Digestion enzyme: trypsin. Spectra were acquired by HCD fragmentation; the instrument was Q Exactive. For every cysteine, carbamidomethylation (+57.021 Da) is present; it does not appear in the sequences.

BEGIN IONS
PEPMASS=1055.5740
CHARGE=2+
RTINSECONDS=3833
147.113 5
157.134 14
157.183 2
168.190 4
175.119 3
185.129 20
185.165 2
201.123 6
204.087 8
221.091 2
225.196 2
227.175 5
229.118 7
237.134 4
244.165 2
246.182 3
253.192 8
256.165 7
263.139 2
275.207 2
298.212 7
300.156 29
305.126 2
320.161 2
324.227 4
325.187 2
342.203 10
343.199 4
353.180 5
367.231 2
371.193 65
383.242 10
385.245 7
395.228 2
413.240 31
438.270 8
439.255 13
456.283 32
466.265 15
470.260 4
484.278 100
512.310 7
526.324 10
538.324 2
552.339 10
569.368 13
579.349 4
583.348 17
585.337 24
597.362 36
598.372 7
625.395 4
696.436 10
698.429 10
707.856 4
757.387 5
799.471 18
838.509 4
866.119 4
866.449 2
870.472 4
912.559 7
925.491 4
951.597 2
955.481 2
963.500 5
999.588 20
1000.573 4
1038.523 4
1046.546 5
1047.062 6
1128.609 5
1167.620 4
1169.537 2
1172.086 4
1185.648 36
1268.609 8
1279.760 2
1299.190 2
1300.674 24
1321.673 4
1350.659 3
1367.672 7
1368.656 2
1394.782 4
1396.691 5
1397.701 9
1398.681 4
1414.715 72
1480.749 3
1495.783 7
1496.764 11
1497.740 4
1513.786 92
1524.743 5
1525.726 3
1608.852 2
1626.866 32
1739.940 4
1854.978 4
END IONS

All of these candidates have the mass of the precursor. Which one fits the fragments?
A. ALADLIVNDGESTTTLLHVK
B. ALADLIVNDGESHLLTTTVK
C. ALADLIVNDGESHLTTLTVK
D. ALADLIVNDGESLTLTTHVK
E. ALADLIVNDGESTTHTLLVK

Choose D, ALADLIVNDGESLTLTTHVK.

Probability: 99%
Peak assignments:
* 484.278 = b5
* 1513.786 = y14
* 1414.715 = y13
* 371.193 = b4
* 597.362 = b6
* 1185.648 = y11
* 1626.866 = b16
* 456.283 = a5
* 413.240 = int(LADL)
* 300.156 = int(LAD)
* 1300.674 = y12
* 585.337 = y5
* 185.129 = b2
* 999.588 = y9
* 799.471 = y7
* 466.265 = b5-H2O
* 157.134 = a2
* 569.368 = a6
* 1496.764 = y14-NH3
* 383.242 = y3
* 698.429 = y6
* 696.436 = b7
* 342.203 = int(DLI)
* 1397.701 = y13-NH3
* 1495.783 = y14-H2O
* 912.559 = y8
* 229.118 = int(DL)
* 256.165 = b3
* 1047.062 = p-NH3(2+)
* 201.123 = int(SL)
* 1396.691 = y13-H2O
* 1128.609 = y10
* 353.180 = b4-H2O
* 227.175 = int(LI)
* 757.387 = y14(2+)
* 147.113 = y1
* 963.500 = y18(2+)
* 1167.620 = y11-H2O
* 237.134 = int(HV)
* 870.472 = y16(2+)
* 925.491 = b9
* 579.349 = b6-H2O
* 343.199 = a4
* 707.856 = y13(2+)
* 1854.978 = y17
* 1739.940 = y16
* 246.182 = y2
* 1608.852 = b16-H2O